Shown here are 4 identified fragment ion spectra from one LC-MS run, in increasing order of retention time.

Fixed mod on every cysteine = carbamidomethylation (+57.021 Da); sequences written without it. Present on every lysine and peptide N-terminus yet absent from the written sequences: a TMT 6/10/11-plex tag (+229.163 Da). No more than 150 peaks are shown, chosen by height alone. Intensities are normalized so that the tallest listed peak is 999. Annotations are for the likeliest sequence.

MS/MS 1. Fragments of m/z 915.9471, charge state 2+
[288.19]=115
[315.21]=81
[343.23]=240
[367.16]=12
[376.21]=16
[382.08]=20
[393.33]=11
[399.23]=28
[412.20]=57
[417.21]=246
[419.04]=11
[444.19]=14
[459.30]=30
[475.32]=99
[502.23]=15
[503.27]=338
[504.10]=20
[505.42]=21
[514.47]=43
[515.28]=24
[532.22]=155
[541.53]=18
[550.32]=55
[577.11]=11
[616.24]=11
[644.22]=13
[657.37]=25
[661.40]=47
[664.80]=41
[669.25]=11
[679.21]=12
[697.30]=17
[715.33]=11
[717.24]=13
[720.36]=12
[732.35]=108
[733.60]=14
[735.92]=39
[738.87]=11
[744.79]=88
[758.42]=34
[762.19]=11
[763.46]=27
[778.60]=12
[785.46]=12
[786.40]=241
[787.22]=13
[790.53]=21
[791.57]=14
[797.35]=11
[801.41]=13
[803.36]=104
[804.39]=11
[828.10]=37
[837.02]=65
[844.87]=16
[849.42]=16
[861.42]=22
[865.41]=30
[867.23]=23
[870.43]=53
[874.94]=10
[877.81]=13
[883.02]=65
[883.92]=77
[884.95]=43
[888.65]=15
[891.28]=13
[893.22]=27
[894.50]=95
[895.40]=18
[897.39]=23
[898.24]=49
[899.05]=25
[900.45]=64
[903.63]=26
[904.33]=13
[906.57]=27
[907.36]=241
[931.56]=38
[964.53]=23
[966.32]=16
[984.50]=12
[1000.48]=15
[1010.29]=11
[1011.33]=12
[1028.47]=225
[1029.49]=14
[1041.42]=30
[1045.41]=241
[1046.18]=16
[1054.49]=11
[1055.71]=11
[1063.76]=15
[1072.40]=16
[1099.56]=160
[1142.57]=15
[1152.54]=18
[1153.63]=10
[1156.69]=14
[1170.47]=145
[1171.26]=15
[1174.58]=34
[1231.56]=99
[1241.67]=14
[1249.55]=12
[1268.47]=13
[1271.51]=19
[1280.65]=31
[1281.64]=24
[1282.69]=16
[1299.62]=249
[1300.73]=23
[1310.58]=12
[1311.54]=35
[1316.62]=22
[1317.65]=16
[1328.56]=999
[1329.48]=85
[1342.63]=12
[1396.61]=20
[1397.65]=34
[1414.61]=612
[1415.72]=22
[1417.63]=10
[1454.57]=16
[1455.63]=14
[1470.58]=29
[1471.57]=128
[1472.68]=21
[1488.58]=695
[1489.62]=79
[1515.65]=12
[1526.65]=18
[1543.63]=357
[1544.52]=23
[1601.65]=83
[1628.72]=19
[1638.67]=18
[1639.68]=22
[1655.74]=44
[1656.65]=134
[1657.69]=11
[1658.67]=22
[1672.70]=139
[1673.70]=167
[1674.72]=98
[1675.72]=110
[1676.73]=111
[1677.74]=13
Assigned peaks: y2 = 288.19 | a1 = 315.21 | b1 = 343.23 | y3-18 = 399.23 | y3 = 417.21 | a2 = 475.32 | b2 = 503.27 | b2 13C = 504.10 | y4 = 532.22 | b4 = 657.37 | y5 = 661.40 | y12^2 = 664.80 | y6 = 732.35 | y13^2 = 744.79 | a5 = 758.42 | b5 = 786.40 | b5 13C = 787.22 | y7 = 803.36 | y7 13C = 804.39 | b6 = 900.45 | y8 = 931.56 | b7 = 1028.47 | b7 13C = 1029.49 | y9 = 1045.41 | b8 = 1099.56 | b9 = 1170.47 | y10 = 1174.58 | y11 = 1231.56 | b10 = 1299.62 | b10 13C = 1300.73 | y12-17 = 1311.54 | y12 = 1328.56 | y12 13C = 1329.48 | b11-17 = 1397.65 | b11 = 1414.61 | b11 13C = 1415.72 | y13-18 = 1470.58 | y13-17 = 1471.57 | y13-17 13C = 1472.68 | y13 = 1488.58 | y13 13C = 1489.62 | b12 = 1543.63 | b12 13C = 1544.52 | b13-17 = 1639.68 | b13 = 1656.65 | b13 13C = 1657.69
Candidate sequences:
- ICPGENQAAEDELR (prob. 99%)
Modified residues: only the fixed ones

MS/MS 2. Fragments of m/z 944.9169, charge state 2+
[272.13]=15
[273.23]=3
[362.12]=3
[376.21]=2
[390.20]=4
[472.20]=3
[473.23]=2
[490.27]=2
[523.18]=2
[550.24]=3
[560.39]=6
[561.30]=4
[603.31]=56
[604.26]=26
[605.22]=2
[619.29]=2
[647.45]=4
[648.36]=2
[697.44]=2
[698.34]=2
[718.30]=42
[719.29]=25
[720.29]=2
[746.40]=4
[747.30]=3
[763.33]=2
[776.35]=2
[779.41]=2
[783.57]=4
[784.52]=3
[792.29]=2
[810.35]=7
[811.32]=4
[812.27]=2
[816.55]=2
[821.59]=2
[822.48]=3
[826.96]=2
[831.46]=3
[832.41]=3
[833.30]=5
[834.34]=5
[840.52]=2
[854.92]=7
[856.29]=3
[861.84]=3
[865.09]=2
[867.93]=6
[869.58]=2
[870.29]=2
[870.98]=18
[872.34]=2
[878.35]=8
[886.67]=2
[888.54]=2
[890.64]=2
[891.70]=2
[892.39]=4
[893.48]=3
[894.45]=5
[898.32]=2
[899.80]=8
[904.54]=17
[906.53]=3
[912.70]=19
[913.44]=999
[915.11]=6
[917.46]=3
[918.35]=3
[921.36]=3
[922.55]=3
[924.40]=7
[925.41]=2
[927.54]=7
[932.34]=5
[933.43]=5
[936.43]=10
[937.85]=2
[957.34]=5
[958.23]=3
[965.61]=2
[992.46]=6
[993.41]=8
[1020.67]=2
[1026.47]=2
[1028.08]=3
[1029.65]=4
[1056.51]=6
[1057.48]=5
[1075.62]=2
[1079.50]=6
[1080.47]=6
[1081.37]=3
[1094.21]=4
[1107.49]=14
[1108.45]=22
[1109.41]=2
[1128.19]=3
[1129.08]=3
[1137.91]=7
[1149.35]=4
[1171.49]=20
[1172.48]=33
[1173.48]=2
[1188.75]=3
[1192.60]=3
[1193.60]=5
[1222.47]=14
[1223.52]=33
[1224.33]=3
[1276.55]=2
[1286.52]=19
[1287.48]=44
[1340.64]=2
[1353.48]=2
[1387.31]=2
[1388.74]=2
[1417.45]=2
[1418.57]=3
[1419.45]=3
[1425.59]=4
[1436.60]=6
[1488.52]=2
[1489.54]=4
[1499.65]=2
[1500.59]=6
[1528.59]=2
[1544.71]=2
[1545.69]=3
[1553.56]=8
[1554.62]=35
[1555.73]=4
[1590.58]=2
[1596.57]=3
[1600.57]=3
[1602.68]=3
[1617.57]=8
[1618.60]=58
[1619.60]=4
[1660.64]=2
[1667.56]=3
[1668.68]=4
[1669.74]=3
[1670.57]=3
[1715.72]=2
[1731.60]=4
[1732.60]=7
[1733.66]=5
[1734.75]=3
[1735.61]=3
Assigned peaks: y5 = 603.31 | y5 13C = 604.26 | y6 = 718.30 | y6 13C = 719.29 | b7 = 1171.49
Candidate sequences:
- CCM[Oxidation]LFVDDMAEPR (prob. 90%)
Modified residues: oxidation on M3

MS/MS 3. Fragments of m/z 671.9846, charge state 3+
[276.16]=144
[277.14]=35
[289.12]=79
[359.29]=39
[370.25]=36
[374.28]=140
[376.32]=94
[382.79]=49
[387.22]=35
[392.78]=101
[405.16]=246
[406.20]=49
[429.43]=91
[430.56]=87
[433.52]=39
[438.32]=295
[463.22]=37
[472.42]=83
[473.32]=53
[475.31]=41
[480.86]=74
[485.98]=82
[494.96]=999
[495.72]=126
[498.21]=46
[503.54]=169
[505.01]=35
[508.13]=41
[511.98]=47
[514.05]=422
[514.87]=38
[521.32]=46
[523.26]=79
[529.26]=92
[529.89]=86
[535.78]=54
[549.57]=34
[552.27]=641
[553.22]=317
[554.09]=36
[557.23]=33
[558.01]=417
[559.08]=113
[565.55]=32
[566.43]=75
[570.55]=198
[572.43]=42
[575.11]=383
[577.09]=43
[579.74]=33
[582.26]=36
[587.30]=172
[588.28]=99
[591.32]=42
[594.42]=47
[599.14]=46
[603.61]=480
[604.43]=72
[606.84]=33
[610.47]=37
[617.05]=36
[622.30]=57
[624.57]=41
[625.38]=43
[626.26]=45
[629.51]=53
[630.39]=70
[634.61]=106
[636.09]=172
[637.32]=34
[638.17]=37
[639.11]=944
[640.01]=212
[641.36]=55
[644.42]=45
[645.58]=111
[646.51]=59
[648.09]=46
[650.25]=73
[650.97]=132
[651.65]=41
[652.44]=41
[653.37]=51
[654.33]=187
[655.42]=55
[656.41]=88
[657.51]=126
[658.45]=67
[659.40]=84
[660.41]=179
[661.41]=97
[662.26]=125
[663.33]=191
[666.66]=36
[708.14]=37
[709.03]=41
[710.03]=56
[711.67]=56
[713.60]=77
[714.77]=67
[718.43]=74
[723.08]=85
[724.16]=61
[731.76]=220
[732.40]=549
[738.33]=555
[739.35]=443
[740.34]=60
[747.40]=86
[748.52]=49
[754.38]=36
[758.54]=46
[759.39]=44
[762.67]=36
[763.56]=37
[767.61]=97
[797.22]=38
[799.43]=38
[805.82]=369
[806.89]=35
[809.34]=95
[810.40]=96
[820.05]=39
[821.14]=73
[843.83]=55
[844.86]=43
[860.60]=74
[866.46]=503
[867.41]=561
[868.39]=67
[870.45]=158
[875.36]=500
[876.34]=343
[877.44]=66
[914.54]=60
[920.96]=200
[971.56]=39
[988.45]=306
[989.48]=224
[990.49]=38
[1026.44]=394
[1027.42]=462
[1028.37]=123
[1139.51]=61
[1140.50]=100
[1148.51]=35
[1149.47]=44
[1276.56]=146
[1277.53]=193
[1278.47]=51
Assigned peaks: y2 = 276.16 | y3-18 = 387.22 | y3 = 405.16 | y3 13C = 406.20 | b2 = 472.42 | y8^2 = 514.05 | y4 = 552.27 | y4 13C = 553.22 | y9^2 = 570.55 | b7^2 = 575.11 | b3 = 587.30 | b8^2 = 603.61 | y10^2 = 634.61 | b9^2 = 639.11 | b10^2 = 731.76 | y5 = 738.33 | b4 = 747.40 | b4 13C = 748.52 | b11^2 = 805.82 | y6 = 809.34 | y7 = 866.46 | b5 = 875.36 | b5 13C = 876.34 | b6 = 988.45 | b6 13C = 989.48 | y8 = 1026.44 | y9 = 1139.51 | b7 = 1148.51 | b9 = 1276.56
Candidate sequences:
- ELDCQLCGAWFETR (prob. 99%)
Modified residues: only the fixed ones

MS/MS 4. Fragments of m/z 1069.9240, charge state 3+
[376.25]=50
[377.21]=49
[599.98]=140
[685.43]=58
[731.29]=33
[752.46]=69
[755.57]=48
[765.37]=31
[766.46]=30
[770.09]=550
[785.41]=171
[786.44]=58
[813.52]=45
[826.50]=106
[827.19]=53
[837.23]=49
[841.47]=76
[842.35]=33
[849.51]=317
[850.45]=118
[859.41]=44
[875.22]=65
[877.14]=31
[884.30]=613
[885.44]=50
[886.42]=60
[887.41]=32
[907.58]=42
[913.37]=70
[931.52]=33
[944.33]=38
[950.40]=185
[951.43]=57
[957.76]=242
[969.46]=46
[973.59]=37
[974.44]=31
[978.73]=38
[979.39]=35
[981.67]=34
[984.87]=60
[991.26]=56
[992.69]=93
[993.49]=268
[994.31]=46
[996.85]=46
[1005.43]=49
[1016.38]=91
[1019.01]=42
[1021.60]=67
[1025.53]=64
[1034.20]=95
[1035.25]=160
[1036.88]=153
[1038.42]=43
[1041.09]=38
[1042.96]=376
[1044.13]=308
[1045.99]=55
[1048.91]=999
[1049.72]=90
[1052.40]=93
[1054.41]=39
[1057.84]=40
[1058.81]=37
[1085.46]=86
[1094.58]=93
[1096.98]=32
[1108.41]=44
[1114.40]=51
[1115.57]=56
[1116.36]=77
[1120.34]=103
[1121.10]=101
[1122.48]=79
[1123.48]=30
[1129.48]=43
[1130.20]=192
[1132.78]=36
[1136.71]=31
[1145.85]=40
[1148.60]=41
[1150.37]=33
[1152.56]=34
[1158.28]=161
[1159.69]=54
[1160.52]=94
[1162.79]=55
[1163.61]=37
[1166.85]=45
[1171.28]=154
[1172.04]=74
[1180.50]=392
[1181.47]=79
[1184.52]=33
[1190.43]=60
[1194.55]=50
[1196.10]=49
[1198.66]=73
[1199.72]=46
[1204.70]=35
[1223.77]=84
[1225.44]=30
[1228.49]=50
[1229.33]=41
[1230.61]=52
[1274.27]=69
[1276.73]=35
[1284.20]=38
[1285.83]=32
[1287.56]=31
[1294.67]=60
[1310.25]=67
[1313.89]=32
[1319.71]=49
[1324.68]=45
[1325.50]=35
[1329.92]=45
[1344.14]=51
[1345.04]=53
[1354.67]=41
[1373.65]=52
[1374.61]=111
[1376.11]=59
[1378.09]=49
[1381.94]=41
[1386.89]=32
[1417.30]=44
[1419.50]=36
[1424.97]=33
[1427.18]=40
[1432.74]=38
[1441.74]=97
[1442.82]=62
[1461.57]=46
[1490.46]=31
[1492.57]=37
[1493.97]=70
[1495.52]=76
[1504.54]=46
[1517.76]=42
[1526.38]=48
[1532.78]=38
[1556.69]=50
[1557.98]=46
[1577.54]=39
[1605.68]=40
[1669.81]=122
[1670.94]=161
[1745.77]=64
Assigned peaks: y1 = 376.25 | b7^2 = 599.98 | b4 = 685.43 | y4 = 752.46 | b10^2 = 770.09 | b11^2 or y13-18^2 = 826.50 | b6 = 841.47 | b6 13C = 842.35 | y5 = 849.51 | y5 13C = 850.45 | b12^2 = 884.30 | y6 = 950.40 | y6 13C = 951.43 | b13^2 = 957.76 | b14^2 = 993.49 | y7 = 1021.60 | b16-18^2 or b16-17^2 = 1085.46 | b16^2 = 1094.58 | y8 = 1122.48 | y8 13C = 1123.48 | b18-18^2 = 1171.28 | b18^2 = 1180.50 | b7 = 1198.66 | b7 13C = 1199.72 | y9 = 1223.77 | y10 = 1294.67 | y11 = 1441.74 | y11 13C = 1442.82 | y12 = 1556.69 | y13 = 1669.81
Candidate sequences:
- DLLNGVKPQDIDFATTATPTQM[Oxidation]K (prob. 99%)
Modified residues: oxidation on M22

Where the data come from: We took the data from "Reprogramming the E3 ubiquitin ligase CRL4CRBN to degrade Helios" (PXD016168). Derived from Homo sapiens. Sample conditions: run type: fraction series; strain: Jurkat; material: cells; health: T-cell acute lymphoblastic leukemia cell line; time: 4 hours; tmt channels: vehicle (DMSO) x3, ALV1 1 µM, ALV2 1 µM; fraction: 2. Enzyme: trypsin. The instrument was Orbitrap Fusion Lumos, and the fragmentation method was CID. MS2 resolution: low (0.5 m/z tolerance).